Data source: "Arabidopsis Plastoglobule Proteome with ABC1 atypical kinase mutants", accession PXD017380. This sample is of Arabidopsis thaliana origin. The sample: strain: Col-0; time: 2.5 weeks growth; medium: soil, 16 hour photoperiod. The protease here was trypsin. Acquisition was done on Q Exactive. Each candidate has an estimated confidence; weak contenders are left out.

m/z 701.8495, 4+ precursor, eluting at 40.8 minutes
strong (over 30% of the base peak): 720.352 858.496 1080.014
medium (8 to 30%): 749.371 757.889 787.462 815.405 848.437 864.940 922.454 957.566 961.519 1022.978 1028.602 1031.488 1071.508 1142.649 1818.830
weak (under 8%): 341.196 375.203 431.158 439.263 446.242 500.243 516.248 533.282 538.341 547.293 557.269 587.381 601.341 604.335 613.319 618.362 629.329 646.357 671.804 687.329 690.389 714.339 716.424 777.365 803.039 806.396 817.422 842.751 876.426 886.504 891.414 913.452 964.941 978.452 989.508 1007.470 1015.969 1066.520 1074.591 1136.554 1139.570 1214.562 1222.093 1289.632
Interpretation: VYVGNLPW[+31.9898]DVDNGRLEQLFSEHGK - 40%
Observed mass: 2803.369 Da
Annotation: 341.196: y3; 431.158: internal PW[+31.9898]D; 516.248: b5-NH3; 557.269: y5; 618.362: a6; 629.329: b6-NH3; 646.357: b6; 720.352: y18(3+); 749.371: y13-NH3(2+); 757.889: y13(2+); 806.396: y14-H2O(2+); 815.405: y14(2+); 817.422: y7; 864.940: y15(2+); 913.452: y16-H2O(2+); 922.454: y16(2+); 1022.978: y17-NH3(2+); 1031.488: y17(2+); 1071.508: y18-NH3(2+); 1080.014: y18(2+); 1136.554: y19(2+); 1222.093: y21(2+)